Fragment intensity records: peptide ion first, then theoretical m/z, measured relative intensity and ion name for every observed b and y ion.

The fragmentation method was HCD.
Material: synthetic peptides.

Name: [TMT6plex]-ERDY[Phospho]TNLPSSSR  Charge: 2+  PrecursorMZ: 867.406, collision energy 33
175.119;0.41 "y1"
262.151;0.14 "y2"
349.183;0.11 "y3"
359.213;0.18 "b1"
436.215;0.07 "y4"
533.268;1.00 "y5"
544.734;0.06 "b6++"
601.276;0.16 "b7++"
630.341;0.48 "b3"
646.352;0.19 "y6"
649.803;0.04 "b8++"
688.304;0.31 "y11++"
693.319;0.03 "b9++"
760.395;0.09 "y7"
780.351;0.12 "b11++"
861.442;0.08 "y8"
873.371;0.03 "b4"
1088.461;0.10 "b6"
1104.472;0.29 "y9"
1201.545;0.30 "b7"
1219.499;0.09 "y10"
1375.600;0.03 "y11"
1559.694;0.02 "b11"

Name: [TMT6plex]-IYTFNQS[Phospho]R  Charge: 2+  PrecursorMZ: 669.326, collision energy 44
175.119;1.00 "y1"
343.254;0.88 "b1"
506.318;0.54 "b2"
607.365;0.59 "b3"
754.434;0.13 "b4"
868.477;0.08 "b5"

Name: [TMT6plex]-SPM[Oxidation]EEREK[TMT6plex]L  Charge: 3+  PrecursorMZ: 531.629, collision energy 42
132.102;0.04 "y1"
317.202;0.73 "b1"
387.755;0.25 "y4++"
452.277;1.00 "y5++"
489.360;0.37 "y2"
516.798;0.15 "y6++"
561.290;0.08 "b3"
618.402;0.34 "y3"
690.333;0.11 "b4"

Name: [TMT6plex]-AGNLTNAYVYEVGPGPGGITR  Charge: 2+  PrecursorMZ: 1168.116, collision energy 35
175.119;0.64 "y1"
276.167;0.16 "y2"
301.207;0.59 "b1"
358.229;0.26 "b2"
446.272;0.18 "y4"
472.272;1.00 "b3"
503.294;0.13 "y5"
585.356;0.62 "b4"
600.346;0.10 "y6"
686.403;0.43 "b5"
754.421;0.38 "y8"
800.446;0.65 "b6"
811.442;0.79 "y9"
871.484;0.66 "b7"
910.510;0.62 "y10"
1034.547;0.62 "b8"
1039.553;0.30 "y11"
1133.615;0.55 "b9"
1202.616;0.46 "y12"
1296.679;0.28 "b10"
1301.685;0.44 "y13"
1425.721;0.48 "b11"
1464.748;0.41 "y14"
1524.790;0.22 "b12"
1535.785;0.34 "y15"
1581.811;0.17 "b13"
1649.828;0.25 "y16"
1750.876;0.25 "y17"

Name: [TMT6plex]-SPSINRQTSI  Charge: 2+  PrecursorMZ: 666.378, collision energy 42
132.102;0.08 "y1"
219.134;0.18 "y2"
317.202;1.00 "b1"
442.761;0.27 "b6++"
501.287;0.59 "b3"
506.790;0.08 "b7++"
557.314;0.06 "b8++"
600.830;0.11 "b9++"
604.341;0.07 "y5"
614.371;0.50 "b4"
718.384;0.09 "y6"
728.414;0.31 "b5"
831.468;0.03 "y7"
918.500;0.09 "y8"
1015.553;0.57 "y9"